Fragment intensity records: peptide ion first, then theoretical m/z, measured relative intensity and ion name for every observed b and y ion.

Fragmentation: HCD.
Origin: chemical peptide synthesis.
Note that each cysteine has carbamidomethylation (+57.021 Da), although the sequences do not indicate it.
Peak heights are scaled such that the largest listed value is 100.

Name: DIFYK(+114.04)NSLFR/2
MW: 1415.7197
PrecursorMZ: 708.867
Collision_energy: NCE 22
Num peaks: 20
175.1190 8 y1
229.1183 14 b2
322.1874 11 y2
376.1867 18 b3
435.2714 3 y3
439.7458 2 y6^2
521.2775 19 y7^2
522.3035 7 y4
539.2500 5 b4
594.8116 100 y8^2
636.3464 21 y5
651.3537 7 y9^2
781.3879 7 b5
878.4843 26 y6
895.4308 4 b6
982.4629 2 b7
1041.5476 30 y7
1095.5469 5 b8
1188.6160 15 y8
1242.6154 5 b9

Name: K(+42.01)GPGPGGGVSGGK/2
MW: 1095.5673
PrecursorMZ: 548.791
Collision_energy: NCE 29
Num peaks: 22
147.1128 1 y1
204.1343 2 y2
228.1343 31 b2
261.1557 3 y3
325.1870 5 b3
348.1878 7 y4
358.1903 12 y9^2
382.2085 14 b4
386.7010 3 y10^2
435.2274 100 y11^2
463.7382 12 y12^2
479.2613 1 b5
504.2776 3 y6
536.2827 1 b6
561.2991 4 y7
618.3206 5 y8
715.3734 35 y9
749.3940 3 b9
772.3948 15 y10
836.4261 1 b10
869.4476 51 y11
926.4690 21 y12

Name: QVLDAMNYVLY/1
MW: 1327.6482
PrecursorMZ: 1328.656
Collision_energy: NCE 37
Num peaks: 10
182.0812 2 y1
228.1343 100 b2
295.1652 6 y2
341.2183 30 b3
456.2453 40 b4
527.2824 32 b5
658.3229 13 b6
772.3658 13 b7
873.4175 4 y7
935.4291 2 b8

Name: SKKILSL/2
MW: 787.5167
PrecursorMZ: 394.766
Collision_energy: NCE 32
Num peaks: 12
132.1019 90 y1
216.1343 34 b2
219.1339 100 y2
285.7023 5 b5^2
329.2183 25 b6^2
332.2180 7 y3
344.2292 15 b3
351.2496 11 y6^2
457.3133 38 b4
570.3973 48 b5
573.3970 61 y5
701.4920 7 y6

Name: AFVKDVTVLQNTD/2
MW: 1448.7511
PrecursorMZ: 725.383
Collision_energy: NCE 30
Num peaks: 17
134.0448 11 y1
235.0925 60 y2
318.1812 10 b3
349.1354 44 y3
446.2762 7 b4
477.1940 25 y4
487.2895 14 b9^2
561.3031 51 b5
590.2780 22 y5
608.3402 9 b11^2
660.3715 68 b6
689.3464 6 y6
761.4192 41 b7
860.4876 100 b8
973.5717 56 b9
1101.6302 30 b10
1215.6732 6 b11

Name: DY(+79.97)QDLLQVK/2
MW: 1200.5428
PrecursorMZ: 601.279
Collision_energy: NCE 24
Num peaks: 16
147.1128 48 y1
246.1812 56 y2
359.0639 100 b2
374.2398 62 y3
422.2504 5 y7^2
487.1225 43 b3
487.3239 84 y4
543.7652 5 y8^2
600.4079 44 y5
602.1494 48 b4
715.2335 39 b5
715.4349 96 y6
828.3175 31 b6
843.4935 85 y7
956.3761 19 b7
1055.4445 23 b8

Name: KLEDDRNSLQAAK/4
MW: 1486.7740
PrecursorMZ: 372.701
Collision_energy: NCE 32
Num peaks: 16
147.1128 100 y1
218.1499 60 y2
242.1863 12 b2
253.1328 12 b6^3
289.1870 60 y3
320.1578 2 b8^3
371.2289 4 b3
379.1956 17 b6^2
417.2456 31 y4
436.2170 44 b7^2
479.7331 52 b8^2
486.2558 15 b4
536.2751 6 b9^2
601.2828 4 b5
871.4268 4 b7
958.4589 4 b8

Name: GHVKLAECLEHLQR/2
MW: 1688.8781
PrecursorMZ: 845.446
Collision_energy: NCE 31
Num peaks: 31
175.1190 11 y1
195.0876 100 b2
294.1561 89 b3
303.1775 9 y2
416.2616 10 y3
422.2510 16 b4
535.3351 36 b5
542.7639 1 y8^2
553.3205 25 y4
578.2824 3 y9^2
606.3722 18 b6
634.8244 5 y10^2
682.3631 13 y5
698.8719 29 y11^2
735.4148 10 b7
748.4061 36 y12^2
758.3904 2 b13^2
795.4471 8 y6
816.9355 6 y13^2
895.4454 4 b8
955.4778 27 y7
1008.5295 5 b9
1084.5204 37 y8
1137.5721 10 b10
1155.5575 85 y9
1268.6416 75 y10
1274.6310 5 b11
1387.7151 4 b12
1396.7366 58 y11
1495.8049 17 y12
1515.7737 3 b13

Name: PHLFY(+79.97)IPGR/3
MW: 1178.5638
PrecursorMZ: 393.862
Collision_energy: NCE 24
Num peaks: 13
165.1002 19 y3^2
175.1190 10 y1
232.1404 7 y2
235.1190 10 b2
329.1932 100 y3
348.2030 5 b3
369.6542 15 b5^2
416.6913 1 y6^2
442.2773 4 y4
495.2714 17 b4
685.3069 3 y5
738.3011 63 b5
851.3851 5 b6

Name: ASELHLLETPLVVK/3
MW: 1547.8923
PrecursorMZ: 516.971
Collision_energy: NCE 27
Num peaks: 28
147.1128 8 y1
159.0764 34 b2
246.1812 13 y2
269.6346 1 b5^2
278.1969 30 y5^2
288.1190 2 b3
326.1767 3 b6^2
328.7207 7 y6^2
345.2496 7 y3
382.7187 3 b7^2
447.2400 5 b8^2
458.3337 5 y4
497.7638 5 b9^2
538.2620 6 b5
555.3865 45 y5
574.8555 28 y10^2
631.3976 22 y11^2
651.3461 10 b6
656.4341 21 y6
695.9188 61 y12^2
739.4349 100 y13^2
764.4301 6 b7
785.4767 22 y7
893.4727 9 b8
898.5608 15 y8
994.5204 2 b9
1011.6448 10 y9
1148.7037 1 y10

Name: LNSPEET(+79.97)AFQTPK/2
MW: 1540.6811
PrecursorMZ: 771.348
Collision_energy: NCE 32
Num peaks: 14
147.1128 16 y1
228.1343 88 b2
244.1656 80 y2
315.1663 40 b3
345.2133 32 y3
473.2718 25 y4
541.2617 11 b5
614.2683 100 y10^2
620.3402 33 y5
657.7843 30 y11^2
691.3774 42 y6
872.3914 13 y7
1001.4340 15 y8
1227.5293 51 y10

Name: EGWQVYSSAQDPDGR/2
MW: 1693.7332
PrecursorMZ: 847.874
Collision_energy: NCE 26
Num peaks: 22
175.1190 1 y1
232.1404 13 y2
373.1506 9 b3
444.2201 42 y4
501.2092 21 b4
559.2471 15 y5
600.2776 24 b5
661.8022 4 y12^2
687.3057 13 y6
754.8419 4 y13^2
758.3428 16 y7
763.3409 8 b6
845.3748 26 y8
850.3730 4 b7
932.4068 58 y9
937.4050 1 b8
1008.4421 2 b9
1095.4701 100 y10
1136.5007 3 b10
1194.5386 38 y11
1251.5277 3 b11
1322.5972 10 y12

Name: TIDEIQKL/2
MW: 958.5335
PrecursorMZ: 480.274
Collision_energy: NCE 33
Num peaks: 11
132.1019 6 y1
215.1390 36 b2
260.1969 50 y2
330.1660 15 b3
388.2554 20 y3
459.2086 9 b4
501.3395 14 y4
572.2926 1 b5
630.3821 15 y5
745.4091 100 y6
858.4931 5 y7